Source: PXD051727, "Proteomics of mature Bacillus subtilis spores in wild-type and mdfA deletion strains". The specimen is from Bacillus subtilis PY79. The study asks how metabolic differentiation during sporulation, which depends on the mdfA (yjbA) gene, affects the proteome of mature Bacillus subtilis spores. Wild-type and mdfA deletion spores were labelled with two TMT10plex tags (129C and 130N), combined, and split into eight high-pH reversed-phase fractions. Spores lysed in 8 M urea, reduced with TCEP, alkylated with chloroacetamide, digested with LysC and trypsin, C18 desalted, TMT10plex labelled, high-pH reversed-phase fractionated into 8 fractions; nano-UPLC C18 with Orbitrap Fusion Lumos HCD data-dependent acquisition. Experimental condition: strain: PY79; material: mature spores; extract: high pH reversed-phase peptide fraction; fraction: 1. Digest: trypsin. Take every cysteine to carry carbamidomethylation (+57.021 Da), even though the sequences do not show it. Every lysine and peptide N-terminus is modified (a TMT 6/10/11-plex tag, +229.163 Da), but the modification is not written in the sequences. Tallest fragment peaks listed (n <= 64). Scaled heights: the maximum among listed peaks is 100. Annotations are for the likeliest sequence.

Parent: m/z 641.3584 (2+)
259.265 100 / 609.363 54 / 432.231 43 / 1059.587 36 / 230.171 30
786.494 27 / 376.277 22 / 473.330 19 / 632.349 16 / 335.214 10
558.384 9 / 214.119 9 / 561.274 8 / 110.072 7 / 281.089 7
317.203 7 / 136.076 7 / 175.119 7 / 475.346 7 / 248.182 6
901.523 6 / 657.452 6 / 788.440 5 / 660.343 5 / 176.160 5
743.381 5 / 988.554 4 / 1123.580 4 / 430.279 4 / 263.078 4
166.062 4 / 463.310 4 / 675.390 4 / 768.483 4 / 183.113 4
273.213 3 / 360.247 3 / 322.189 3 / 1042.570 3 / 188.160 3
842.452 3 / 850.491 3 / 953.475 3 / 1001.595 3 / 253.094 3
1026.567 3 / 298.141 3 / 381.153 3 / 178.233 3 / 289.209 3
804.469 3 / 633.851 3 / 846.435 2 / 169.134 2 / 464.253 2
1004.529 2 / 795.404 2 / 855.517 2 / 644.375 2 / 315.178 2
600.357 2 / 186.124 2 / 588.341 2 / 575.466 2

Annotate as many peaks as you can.
376.277 -> y1, 475.346 -> y2, 850.491 -> y5, 317.203 -> b1, 432.231 -> b2, 561.274 -> b3, 660.343 -> b4, 558.384 -> y3-CH4SO, 657.452 -> y4-CH4SO, 786.494 -> y5-CH4SO, 901.523 -> y6-CH4SO, 743.381 -> b5-CH4SO, 842.452 -> b6-CH4SO, 289.209 -> a1, 632.349 -> a4, 609.363 -> parent-CH4SO 2+, 230.171 -> intact tag

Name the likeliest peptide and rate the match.
SN(deam)EVM(ox)VK [very high, 99%]

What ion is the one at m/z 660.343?
The peak at m/z 660.343 is assigned to b4, which represents the first 4 residues (SNEV), charge 1+.